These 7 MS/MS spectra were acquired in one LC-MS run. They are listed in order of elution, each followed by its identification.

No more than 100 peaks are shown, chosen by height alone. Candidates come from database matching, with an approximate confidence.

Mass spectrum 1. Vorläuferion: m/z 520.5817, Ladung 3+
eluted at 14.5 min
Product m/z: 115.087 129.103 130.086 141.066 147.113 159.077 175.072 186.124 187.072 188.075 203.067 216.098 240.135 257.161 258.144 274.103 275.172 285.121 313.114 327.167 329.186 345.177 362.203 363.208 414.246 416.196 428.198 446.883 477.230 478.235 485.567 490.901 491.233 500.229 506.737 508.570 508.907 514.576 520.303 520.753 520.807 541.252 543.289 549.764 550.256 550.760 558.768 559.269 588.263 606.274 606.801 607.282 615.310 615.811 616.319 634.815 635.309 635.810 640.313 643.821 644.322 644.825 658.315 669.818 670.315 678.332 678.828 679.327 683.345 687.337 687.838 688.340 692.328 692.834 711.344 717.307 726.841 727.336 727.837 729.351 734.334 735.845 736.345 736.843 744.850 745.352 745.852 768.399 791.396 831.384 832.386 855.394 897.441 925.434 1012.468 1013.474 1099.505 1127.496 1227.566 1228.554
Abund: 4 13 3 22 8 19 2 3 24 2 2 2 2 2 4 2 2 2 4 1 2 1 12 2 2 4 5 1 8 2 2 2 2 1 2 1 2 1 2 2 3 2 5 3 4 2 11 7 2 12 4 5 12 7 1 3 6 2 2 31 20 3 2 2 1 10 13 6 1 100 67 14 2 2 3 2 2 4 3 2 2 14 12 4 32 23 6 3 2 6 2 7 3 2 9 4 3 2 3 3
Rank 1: ADSGLREPQEDSQK, 99%
Calculated mass: 1558.7223 Da
Order taken from the database: R6-E7
Fragment annotation: 147.113 [y1] | 275.172 [y2] | 362.203 [y3] | 477.230 [y4] | 606.274 [y5] | 734.334 [y6] | 831.384 [y7] | 416.196 [y7++] | 558.768 [y9++] | 615.310 [y10++] | 643.821 [y11++] | 687.337 [y12++] | 744.850 [y13++] | 187.072 [b2] | 274.103 [b3] | 729.351 [b7] | 129.103 [y1-H2O] | 130.086 [y1-NH3] | 257.161 [y2-H2O] | 258.144 [y2-NH3] | 345.177 [y3-NH3] | 588.263 [y5-H2O] | 717.307 [y6-NH3] | 1099.505 [y9-NH3] | 549.764 [y9-H2O++] | 550.256 [y9-NH3++] | 606.801 [y10-NH3++] | 634.815 [y11-H2O++] | 635.309 [y11-NH3++] | 678.332 [y12-H2O++] | 678.828 [y12-NH3++] | 735.845 [y13-H2O++] | 313.114 [b4-H2O] | 711.344 [b7-H2O] | 159.077 [a2] | 514.576 [prec-H2O+++] | 175.072 [int. DS-CO] | 203.067 [int. DS] | 216.098 [int. SQ] | 414.246 [int. SGLR] | 188.075 [b2 M+1] | 363.208 [y3 M+1] | 478.235 [y4 M+1] | 550.760 [y9-NH3++ M+1] | 559.269 [y9++ M+1] | 607.282 [y5 M+1] | 615.811 [y10++ M+1] | 635.810 [y11-NH3++ M+1] | 644.322 [y11++ M+1] | 644.825 [y11++ M+2] | 679.327 [y12-NH3++ M+1] | 687.838 [y12++ M+1] | 688.340 [y12++ M+2] | 736.345 [y13-H2O++ M+1] | 736.843 [y13-H2O++ M+2] | 745.352 [y13++ M+1] | 745.852 [y13++ M+2] | 832.386 [y7 M+1]

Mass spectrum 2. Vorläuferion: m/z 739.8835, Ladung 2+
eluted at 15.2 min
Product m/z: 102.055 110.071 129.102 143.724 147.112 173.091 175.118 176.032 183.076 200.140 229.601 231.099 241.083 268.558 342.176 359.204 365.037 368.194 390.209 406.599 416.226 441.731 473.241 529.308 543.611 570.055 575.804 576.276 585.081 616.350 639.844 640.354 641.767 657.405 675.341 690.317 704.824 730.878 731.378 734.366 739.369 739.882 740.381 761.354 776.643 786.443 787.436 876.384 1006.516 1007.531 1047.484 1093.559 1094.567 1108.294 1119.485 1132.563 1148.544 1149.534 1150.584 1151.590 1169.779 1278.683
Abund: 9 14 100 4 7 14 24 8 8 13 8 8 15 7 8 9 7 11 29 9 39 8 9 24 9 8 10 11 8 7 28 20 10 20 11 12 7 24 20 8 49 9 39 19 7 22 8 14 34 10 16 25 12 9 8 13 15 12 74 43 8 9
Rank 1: EAKGSGYEKLGPSR, 99%
Calculated mass: 1477.7525 Da
Order taken from the database: E1-A2, G6-Y7, P12-S13
Fragment annotation: 175.118 [y1] | 359.204 [y3] | 416.226 [y4] | 529.308 [y5] | 657.405 [y6] | 786.443 [y7] | 1006.516 [y9] | 1093.559 [y10] | 1150.584 [y11] | 575.804 [y11++] | 1278.683 [y12] | 639.844 [y12++] | 473.241 [b5] | 342.176 [y3-NH3] | 1132.563 [y11-H2O] | 183.076 [b2-H2O] | 368.194 [b4-H2O] | 102.055 [a1] | 173.091 [a2] | 730.878 [prec-H2O++] | 739.882 [prec++] | 200.140 [int. AK] | 731.378 [prec-H2O++ M+1] | 1094.567 [y10 M+1] | 1151.590 [y11 M+1]

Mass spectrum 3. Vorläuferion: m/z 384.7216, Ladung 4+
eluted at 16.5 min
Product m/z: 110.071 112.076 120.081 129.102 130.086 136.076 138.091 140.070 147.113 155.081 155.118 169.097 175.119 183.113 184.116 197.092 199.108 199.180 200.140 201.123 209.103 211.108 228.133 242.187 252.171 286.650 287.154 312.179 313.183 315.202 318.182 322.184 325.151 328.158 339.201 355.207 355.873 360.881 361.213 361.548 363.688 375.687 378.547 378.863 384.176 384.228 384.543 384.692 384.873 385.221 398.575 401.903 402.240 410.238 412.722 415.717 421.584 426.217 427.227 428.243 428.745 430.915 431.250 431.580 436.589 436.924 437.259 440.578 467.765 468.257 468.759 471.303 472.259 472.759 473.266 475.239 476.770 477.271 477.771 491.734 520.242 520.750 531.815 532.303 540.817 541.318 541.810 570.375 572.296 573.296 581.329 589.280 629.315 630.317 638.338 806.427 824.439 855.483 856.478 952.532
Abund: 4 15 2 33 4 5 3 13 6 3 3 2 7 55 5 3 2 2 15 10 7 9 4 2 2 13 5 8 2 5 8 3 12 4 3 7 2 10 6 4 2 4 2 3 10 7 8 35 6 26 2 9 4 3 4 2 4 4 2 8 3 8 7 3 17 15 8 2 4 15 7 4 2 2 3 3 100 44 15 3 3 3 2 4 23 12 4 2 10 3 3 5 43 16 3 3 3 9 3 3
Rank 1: EVNIKPGNNVRPAK, 99%
Calculated mass: 1534.8580 Da
Order taken from the database: E1-V2, G7-N9, P12-A13
Fragment annotation: 147.113 [y1] | 315.202 [y3] | 471.303 [y4] | 570.375 [y5] | 855.483 [y8] | 428.243 [y8++] | 952.532 [y9] | 476.770 [y9++] | 318.182 [y9+++] | 540.817 [y10++] | 360.881 [y10+++] | 398.575 [y11+++] | 436.589 [y12+++] | 129.102 [y1-H2O] | 130.086 [y1-NH3] | 200.140 [y2-H2O] | 468.257 [y9-NH3++] | 532.303 [y10-NH3++] | 211.108 [b2-H2O] | 325.151 [b3-H2O] | 475.239 [b9-NH3++] | 201.123 [a2] | 638.338 [int. PGNNVR] | 361.213 [y10+++ M+1] | 361.548 [y10+++ M+2] | 428.745 [y8++ M+1] | 436.924 [y12+++ M+1] | 437.259 [y12+++ M+2] | 468.759 [y9-NH3++ M+1] | 477.271 [y9++ M+1] | 477.771 [y9++ M+2] | 541.318 [y10++ M+1] | 856.478 [y8 M+1]

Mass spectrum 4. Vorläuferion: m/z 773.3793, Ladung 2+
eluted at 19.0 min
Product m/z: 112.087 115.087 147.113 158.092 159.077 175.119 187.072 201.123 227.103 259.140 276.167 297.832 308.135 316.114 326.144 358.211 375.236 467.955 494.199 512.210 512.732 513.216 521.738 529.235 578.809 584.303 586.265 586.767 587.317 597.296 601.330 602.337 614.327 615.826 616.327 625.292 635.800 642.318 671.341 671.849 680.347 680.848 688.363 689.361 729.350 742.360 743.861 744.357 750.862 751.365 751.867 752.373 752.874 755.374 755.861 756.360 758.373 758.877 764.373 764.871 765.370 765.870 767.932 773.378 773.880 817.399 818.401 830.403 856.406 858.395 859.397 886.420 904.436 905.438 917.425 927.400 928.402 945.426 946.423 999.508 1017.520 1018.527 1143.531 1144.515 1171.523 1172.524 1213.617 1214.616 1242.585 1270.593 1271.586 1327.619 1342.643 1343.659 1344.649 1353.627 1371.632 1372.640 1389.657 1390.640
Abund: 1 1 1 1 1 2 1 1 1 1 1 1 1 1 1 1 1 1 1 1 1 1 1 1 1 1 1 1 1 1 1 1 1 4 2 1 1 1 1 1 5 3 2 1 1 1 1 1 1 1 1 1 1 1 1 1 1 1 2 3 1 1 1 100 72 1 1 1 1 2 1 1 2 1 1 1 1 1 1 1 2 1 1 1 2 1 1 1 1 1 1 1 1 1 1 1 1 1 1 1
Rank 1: GEEGRISESPEVTR, 99%
Calculated mass: 1544.7431 Da
Order taken from the database: G1-E2
Fragment annotation: 175.119 [y1] | 276.167 [y2] | 375.236 [y3] | 601.330 [y5] | 688.363 [y6] | 817.399 [y7] | 904.436 [y8] | 1017.520 [y9] | 587.317 [y10++] | 615.826 [y11++] | 680.347 [y12++] | 187.072 [b2] | 316.114 [b3] | 529.235 [b5] | 642.318 [b6] | 729.350 [b7] | 858.395 [b8] | 945.426 [b9] | 521.738 [b10++] | 1171.523 [b11] | 586.265 [b11++] | 1270.593 [b12] | 635.800 [b12++] | 1371.632 [b13] | 158.092 [y1-NH3] | 259.140 [y2-NH3] | 358.211 [y3-NH3] | 584.303 [y5-NH3] | 671.341 [y6-NH3] | 886.420 [y8-H2O] | 999.508 [y9-H2O] | 1213.617 [y11-NH3] | 512.210 [b5-NH3] | 625.292 [b6-NH3] | 1353.627 [b13-H2O] | 159.077 [a2] | 614.327 [a6] | 830.403 [a8] | 1143.531 [a11] | 764.373 [prec-H2O++] | 764.871 [prec-NH3++] | 773.378 [prec++] | 201.123 [int. IS] | 227.103 [int. PE] | 112.087 [immonium R-NH3] | 513.216 [b5-NH3 M+1] | 586.767 [b11++ M+1] | 602.337 [y5 M+1] | 616.327 [y11++ M+1] | 680.848 [y12++ M+1] | 689.361 [y6 M+1] | 765.370 [prec-NH3++ M+1] | 765.870 [prec-NH3++ M+2] | 773.880 [prec++ M+1] | 818.401 [y7 M+1] | 859.397 [b8 M+1] | 905.438 [y8 M+1] | 946.423 [b9 M+1] | 1018.527 [y9 M+1] | 1172.524 [b11 M+1] | 1214.616 [y11-NH3 M+1] | 1271.586 [b12 M+1] | 1372.640 [b13 M+1]

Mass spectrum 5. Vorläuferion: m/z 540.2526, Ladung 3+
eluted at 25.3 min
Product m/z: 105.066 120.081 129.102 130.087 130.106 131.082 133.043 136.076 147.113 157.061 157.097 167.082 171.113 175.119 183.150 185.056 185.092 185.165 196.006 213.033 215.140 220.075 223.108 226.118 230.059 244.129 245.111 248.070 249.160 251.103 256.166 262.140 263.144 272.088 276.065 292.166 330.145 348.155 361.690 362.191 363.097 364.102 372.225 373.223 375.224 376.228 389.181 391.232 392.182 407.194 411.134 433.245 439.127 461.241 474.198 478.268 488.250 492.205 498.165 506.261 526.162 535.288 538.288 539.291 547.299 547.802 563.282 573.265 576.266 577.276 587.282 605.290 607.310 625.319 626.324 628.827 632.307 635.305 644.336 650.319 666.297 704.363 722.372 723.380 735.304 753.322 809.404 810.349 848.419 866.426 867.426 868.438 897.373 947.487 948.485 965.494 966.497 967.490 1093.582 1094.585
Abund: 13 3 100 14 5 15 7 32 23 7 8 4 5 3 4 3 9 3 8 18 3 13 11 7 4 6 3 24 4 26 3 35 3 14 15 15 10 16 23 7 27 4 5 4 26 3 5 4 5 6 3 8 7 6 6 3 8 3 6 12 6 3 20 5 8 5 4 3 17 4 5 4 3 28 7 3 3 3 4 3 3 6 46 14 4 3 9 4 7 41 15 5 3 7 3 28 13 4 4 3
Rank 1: SC[Carbamidomethyl]DYKVGSPSYLDK, 99%
Calculated mass: 1617.7345 Da
Order taken from the database: S1-C2
Fragment annotation: 147.113 [y1] | 262.140 [y2] | 375.224 [y3] | 538.288 [y4] | 625.319 [y5] | 722.372 [y6] | 361.690 [y6++] | 809.404 [y7] | 866.426 [y8] | 965.494 [y9] | 1093.582 [y10] | 547.299 [y10++] | 628.827 [y11++] | 248.070 [b2] | 363.097 [b3] | 526.162 [b4] | 753.322 [b6] | 810.349 [b7] | 897.373 [b8] | 129.102 [y1-H2O] | 130.087 [y1-NH3] | 244.129 [y2-H2O] | 245.111 [y2-NH3] | 607.310 [y5-H2O] | 704.363 [y6-H2O] | 848.419 [y8-H2O] | 947.487 [y9-H2O] | 230.059 [b2-H2O] | 220.075 [a2] | 498.165 [a4] | 157.097 [int. VG] | 167.082 [int. SP-H2O] | 185.092 [int. SP] | 223.108 [int. SY-CO] | 251.103 [int. SY] | 276.065 [int. C[Carbamidomethyl]D] | 292.166 [int. YK] | 330.145 [int. PSY-H2O] | 348.155 [int. PSY] | 372.225 [int. KVGS] | 391.232 [int. YKV] | 392.182 [int. YLD] | 407.194 [int. DYK] | 439.127 [int. C[Carbamidomethyl]DY] | 461.241 [int. PSYL] | 506.261 [int. DYKV] | 576.266 [int. PSYLD] | 133.043 [immonium C(cam)] | 136.076 [immonium Y] | 130.106 [y1-H2O M+1] | 263.144 [y2 M+1] | 362.191 [y6++ M+1] | 364.102 [b3 M+1] | 376.228 [y3 M+1] | 539.291 [y4 M+1] | 547.802 [y10++ M+1] | 626.324 [y5 M+1] | 723.380 [y6 M+1] | 867.426 [y8 M+1] | 948.485 [y9-H2O M+1] | 966.497 [y9 M+1] | 1094.585 [y10 M+1]

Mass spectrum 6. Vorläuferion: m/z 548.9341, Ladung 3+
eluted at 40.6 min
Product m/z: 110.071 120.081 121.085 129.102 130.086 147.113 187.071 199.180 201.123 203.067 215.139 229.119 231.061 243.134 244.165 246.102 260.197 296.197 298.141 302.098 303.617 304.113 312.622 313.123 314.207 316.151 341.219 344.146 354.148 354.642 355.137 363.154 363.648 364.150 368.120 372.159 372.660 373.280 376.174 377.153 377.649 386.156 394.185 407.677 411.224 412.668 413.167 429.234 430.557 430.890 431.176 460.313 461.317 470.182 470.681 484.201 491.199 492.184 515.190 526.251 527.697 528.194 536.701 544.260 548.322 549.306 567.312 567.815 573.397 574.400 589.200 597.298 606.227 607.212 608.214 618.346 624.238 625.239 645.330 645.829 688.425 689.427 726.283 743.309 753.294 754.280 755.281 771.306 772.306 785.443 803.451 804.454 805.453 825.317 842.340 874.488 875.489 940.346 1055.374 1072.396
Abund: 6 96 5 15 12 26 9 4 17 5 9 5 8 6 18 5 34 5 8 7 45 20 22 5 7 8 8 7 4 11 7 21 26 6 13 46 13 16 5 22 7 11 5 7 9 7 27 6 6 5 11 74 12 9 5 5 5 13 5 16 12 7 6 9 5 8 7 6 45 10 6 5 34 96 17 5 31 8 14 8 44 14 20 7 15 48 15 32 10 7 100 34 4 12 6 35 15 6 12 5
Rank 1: QQHDDFADDISLLK, 99%
Calculated mass: 1643.7791 Da
Order taken from the database: Q1-H3
Fragment annotation: 147.113 [y1] | 260.197 [y2] | 373.280 [y3] | 460.313 [y4] | 573.397 [y5] | 688.425 [y6] | 803.451 [y7] | 874.488 [y8] | 394.185 [b3] | 624.238 [b5] | 312.622 [b5++] | 771.306 [b6] | 386.156 [b6++] | 842.340 [b7] | 1072.396 [b9] | 536.701 [b9++] | 129.102 [y1-H2O] | 130.086 [y1-NH3] | 785.443 [y7-H2O] | 429.234 [y8-NH3++] | 376.174 [b3-H2O] | 377.153 [b3-NH3] | 491.199 [b4-H2O] | 492.184 [b4-NH3] | 246.102 [b4-H2O++] | 606.227 [b5-H2O] | 607.212 [b5-NH3] | 303.617 [b5-H2O++] | 753.294 [b6-H2O] | 754.280 [b6-NH3] | 825.317 [b7-NH3] | 412.668 [b7-H2O++] | 413.167 [b7-NH3++] | 940.346 [b8-NH3] | 470.182 [b8-H2O++] | 1055.374 [b9-NH3] | 527.697 [b9-H2O++] | 743.309 [a6] | 187.071 [int. AD] | 201.123 [int. IS] | 203.067 [int. DD-CO] | 229.119 [int. DI] | 231.061 [int. DD] | 296.197 [int. ISL-H2O] | 298.141 [int. DIS-H2O] | 302.098 [int. ADD] | 314.207 [int. ISL] | 316.151 [int. DIS] | 344.146 [int. DDI] | 368.120 [int. HDD] | 431.176 [int. DDIS] | 515.190 [int. HDDF] | 110.071 [immonium H] | 120.081 [immonium F] | 121.085 [immonium F M+1] | 313.123 [b5++ M+1] | 461.317 [y4 M+1] | 470.681 [b8-H2O++ M+1] | 528.194 [b9-H2O++ M+1] | 574.400 [y5 M+1] | 608.214 [b5-NH3 M+1] | 625.239 [b5 M+1] | 689.427 [y6 M+1] | 755.281 [b6-NH3 M+1] | 772.306 [b6 M+1] | 804.454 [y7 M+1] | 805.453 [y7 M+2] | 875.489 [y8 M+1]

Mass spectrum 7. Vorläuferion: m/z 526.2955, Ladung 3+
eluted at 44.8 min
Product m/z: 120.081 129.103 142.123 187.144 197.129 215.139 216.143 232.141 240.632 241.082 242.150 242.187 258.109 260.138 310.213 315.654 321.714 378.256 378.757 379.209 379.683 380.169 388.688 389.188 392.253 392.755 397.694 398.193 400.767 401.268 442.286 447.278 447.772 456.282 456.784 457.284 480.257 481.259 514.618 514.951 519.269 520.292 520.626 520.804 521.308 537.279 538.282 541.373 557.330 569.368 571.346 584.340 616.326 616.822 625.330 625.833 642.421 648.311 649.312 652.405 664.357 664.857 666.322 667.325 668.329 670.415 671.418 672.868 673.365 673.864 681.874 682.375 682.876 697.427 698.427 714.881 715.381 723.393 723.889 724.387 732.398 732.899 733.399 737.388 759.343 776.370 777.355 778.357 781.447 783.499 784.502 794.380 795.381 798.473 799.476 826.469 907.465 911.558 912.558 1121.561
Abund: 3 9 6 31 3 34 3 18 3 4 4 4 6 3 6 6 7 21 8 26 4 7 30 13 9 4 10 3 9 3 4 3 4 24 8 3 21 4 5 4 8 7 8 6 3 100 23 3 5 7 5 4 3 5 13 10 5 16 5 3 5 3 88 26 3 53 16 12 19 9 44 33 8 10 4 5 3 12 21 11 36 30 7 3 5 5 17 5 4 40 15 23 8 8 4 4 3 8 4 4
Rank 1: ITLKDVLQEGTFGR, 99%
Calculated mass: 1575.8621 Da
Order taken from the database: G13-R14
Fragment annotation: 232.141 [y2] | 379.209 [y3] | 480.257 [y4] | 240.632 [y4++] | 537.279 [y5] | 666.322 [y6] | 794.380 [y7] | 397.694 [y7++] | 907.465 [y8] | 1121.561 [y10] | 625.330 [y11++] | 681.874 [y12++] | 732.398 [y13++] | 215.139 [b2] | 571.346 [b5] | 670.415 [b6] | 783.499 [b7] | 392.253 [b7++] | 911.558 [b8] | 456.282 [b8++] | 520.804 [b9++] | 519.269 [y5-H2O] | 260.138 [y5-H2O++] | 648.311 [y6-H2O] | 776.370 [y7-H2O] | 777.355 [y7-NH3] | 388.688 [y7-H2O++] | 616.326 [y11-H2O++] | 616.822 [y11-NH3++] | 672.868 [y12-H2O++] | 723.393 [y13-H2O++] | 723.889 [y13-NH3++] | 197.129 [b2-H2O] | 310.213 [b3-H2O] | 652.405 [b6-H2O] | 447.278 [b8-H2O++] | 447.772 [b8-NH3++] | 187.144 [a2] | 642.421 [a6] | 520.292 [prec-H2O+++] | 242.150 [int. LQ] | 242.187 [int. LK] | 258.109 [int. QE] | 120.081 [immonium F] | 216.143 [b2 M+1] | 389.188 [y7-H2O++ M+1] | 392.755 [b7++ M+1] | 398.193 [y7++ M+1] | 456.784 [b8++ M+1] | 457.284 [b8++ M+2] | 481.259 [y4 M+1] | 520.626 [prec-H2O+++ M+1] | 521.308 [b9++ M+1] | 538.282 [y5 M+1] | 625.833 [y11++ M+1] | 649.312 [y6-H2O M+1] | 667.325 [y6 M+1] | 668.329 [y6 M+2] | 671.418 [b6 M+1] | 673.365 [y12-H2O++ M+1] | 673.864 [y12-H2O++ M+2] | 682.375 [y12++ M+1] | 682.876 [y12++ M+2] | 724.387 [y13-NH3++ M+1] | 732.899 [y13++ M+1] | 733.399 [y13++ M+2] | 778.357 [y7-NH3 M+1] | 784.502 [b7 M+1] | 795.381 [y7 M+1] | 912.558 [b8 M+1]

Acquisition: Sample details: run type: standard. Fragmentation used: HCD. The sample consists of synthetic peptides.